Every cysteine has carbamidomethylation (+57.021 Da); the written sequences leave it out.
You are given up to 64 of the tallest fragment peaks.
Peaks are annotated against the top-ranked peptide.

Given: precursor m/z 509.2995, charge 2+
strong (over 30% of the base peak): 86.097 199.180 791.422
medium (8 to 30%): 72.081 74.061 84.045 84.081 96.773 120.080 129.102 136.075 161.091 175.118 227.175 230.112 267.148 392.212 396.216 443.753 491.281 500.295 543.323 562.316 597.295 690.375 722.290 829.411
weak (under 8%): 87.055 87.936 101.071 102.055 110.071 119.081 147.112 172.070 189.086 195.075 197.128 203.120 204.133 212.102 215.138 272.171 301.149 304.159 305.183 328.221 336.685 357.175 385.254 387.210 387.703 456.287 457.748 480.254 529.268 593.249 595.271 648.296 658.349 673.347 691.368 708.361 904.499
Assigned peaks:
m/z 147.112: y1
m/z 204.133: y2
m/z 305.183: y3
m/z 392.212: y4
m/z 491.281: y5
m/z 562.316: y6
m/z 690.375: y7
m/z 791.422: y8
m/z 396.216: y8++
m/z 904.499: y9
m/z 227.175: b2
m/z 328.221: b3
m/z 129.102: y1-H2O
m/z 673.347: y7-NH3
m/z 336.685: y7-H2O++
m/z 387.210: y8-H2O++
m/z 387.703: y8-NH3++
m/z 443.753: y9-H2O++
m/z 199.180: a2
m/z 500.295: precursor-H2O++
m/z 161.091: int(ST-CO)
m/z 189.086: int(ST)
m/z 197.128: int(LT-H2O)
m/z 212.102: int(TQ-H2O)
m/z 215.138: int(LT)
m/z 230.112: int(TQ)
m/z 301.149: int(TQA)
m/z 72.081: immonium V
m/z 74.061: immonium T
m/z 84.045: immonium Q-NH3
m/z 84.081: immonium K-NH3
m/z 86.097: immonium L/I
m/z 101.071: immonium Q
Rank 1: LLTQAVSTGK
Confidence in the match: secure
PTMs: none
Monoisotopic mass: 1016.5866 Da
Share of listed intensity explained: 73%
Bonds covered: 9 of 9
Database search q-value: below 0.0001

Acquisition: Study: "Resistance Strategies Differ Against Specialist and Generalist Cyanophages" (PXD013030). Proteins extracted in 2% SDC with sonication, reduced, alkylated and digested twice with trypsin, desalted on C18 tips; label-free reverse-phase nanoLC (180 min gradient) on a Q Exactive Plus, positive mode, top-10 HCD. Experimental condition: organism: Synechococcus; treatment: cyanophage infection. Proteolysis was carried out with trypsin. The data were collected using HCD fragmentation.